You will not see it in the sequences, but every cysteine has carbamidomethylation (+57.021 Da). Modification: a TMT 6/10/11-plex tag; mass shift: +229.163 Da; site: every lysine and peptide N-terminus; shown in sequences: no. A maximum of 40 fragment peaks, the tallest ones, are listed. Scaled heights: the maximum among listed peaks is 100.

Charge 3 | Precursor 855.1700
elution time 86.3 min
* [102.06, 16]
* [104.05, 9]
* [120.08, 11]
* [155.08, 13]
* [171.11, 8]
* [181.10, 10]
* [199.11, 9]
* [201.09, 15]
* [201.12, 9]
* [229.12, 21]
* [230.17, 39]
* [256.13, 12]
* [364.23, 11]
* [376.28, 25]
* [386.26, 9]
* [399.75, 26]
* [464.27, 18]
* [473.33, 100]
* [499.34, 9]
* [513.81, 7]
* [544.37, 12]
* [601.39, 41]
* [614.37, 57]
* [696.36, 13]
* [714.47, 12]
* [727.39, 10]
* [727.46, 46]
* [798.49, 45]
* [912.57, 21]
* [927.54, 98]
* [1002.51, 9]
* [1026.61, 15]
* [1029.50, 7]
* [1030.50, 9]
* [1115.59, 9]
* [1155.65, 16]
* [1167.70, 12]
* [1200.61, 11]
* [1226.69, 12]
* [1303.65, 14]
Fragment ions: 102.06 is immonium E | 155.08 is internal PG | 171.11 is internal AV | 181.10 is internal TP-H2O | 199.11 is internal TP | 201.09 is internal AE | 201.12 is internal ID-CO | 229.12 is internal ID | 230.17 is tag ion | 256.13 is internal PGT | 376.28 is y1 | 386.26 is b2 | 399.75 is y6-NH3++ | 473.33 is y2 | 499.34 is b3 | 544.37 is y3 | 601.39 is y4 | 614.37 is b4 | 714.47 is y5 | 727.46 is b5 | 798.49 is b6 | 912.57 is y7 | 927.54 is b7 | 1026.61 is b8 | 1155.65 is b9 | 1167.70 is y10 | 1226.69 is b10
Proposed peptides:
1. GVIDLAEVEAVAPGTPTIGAPK - confident
Molecular formula: C110[13C]8H197N25[15N]2O35 | Calculated mass: 2562.4674 Da | Explained intensity: 84% | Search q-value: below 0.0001 | Protein: Myotubularin-related protein 5 (Sbf1, Q6ZPE2) | Residues: 1805-1826 | Species: Mus musculus

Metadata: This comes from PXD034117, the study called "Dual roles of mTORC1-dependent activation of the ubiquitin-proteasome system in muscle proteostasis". Source organism: Mus musculus. Experimental condition: material: skeletal muscle. For digestion, trypsin was used. Analysis was carried out on Q Exactive HF.